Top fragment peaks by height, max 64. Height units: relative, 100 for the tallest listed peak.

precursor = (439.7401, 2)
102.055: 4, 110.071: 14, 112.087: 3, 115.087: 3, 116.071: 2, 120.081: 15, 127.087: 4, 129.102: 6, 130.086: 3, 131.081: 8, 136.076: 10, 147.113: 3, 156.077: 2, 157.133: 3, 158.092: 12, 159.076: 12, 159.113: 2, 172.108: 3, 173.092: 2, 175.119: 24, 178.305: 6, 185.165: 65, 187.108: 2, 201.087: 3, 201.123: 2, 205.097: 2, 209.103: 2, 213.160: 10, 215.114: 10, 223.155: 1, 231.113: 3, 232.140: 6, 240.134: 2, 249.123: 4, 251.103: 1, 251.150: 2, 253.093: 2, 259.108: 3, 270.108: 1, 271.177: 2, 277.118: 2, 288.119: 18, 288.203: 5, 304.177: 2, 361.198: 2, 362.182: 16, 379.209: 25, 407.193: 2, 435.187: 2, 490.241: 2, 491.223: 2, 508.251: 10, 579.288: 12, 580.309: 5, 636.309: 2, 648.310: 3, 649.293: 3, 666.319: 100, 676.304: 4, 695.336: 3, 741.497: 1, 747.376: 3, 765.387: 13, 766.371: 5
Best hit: LVSAEFGR
Match confidence: 99%
PTMs: none
Formula: C39H63N11O12
Bond coverage: 7 of 7
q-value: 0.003
Peak labels: 666.319 [y6] | 185.165 [a2] | 379.209 [y3] | 175.119 [y1] | 288.119 [internal SAE] | 362.182 [y3-NH3] | 120.081 [Imm-F] | 765.387 [y7] | 159.076 [internal SA] | 158.092 [y1-NH3] | 579.288 [y5] | 508.251 [y4] | 215.114 [y2-NH3] | 213.160 [b2] | 131.081 [internal SA-CO] | 232.140 [y2] | 102.055 [Imm-E] | 249.123 [internal EF-CO] | 648.310 [y6-H2O] | 112.087 [Imm-R-NH3] | 649.293 [y6-NH3] | 747.376 [y7-H2O] | 201.087 [internal AE] | 259.108 [internal EF-H2O] | 490.241 [y4-H2O] | 187.108 [internal VS] | 205.097 [internal FG] | 491.223 [y4-NH3] | 277.118 [internal EF] | 361.198 [y3-H2O] | 435.187 [internal SAEF] | 159.113 [internal VS-CO] | 173.092 [internal AE-CO] | 270.108 [internal SAE-H2O]

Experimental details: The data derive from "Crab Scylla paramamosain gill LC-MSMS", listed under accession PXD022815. organism=Scylla paramamosain. The protease here was trypsin. MS instrument: Orbitrap Fusion Lumos | fragmentation: HCD.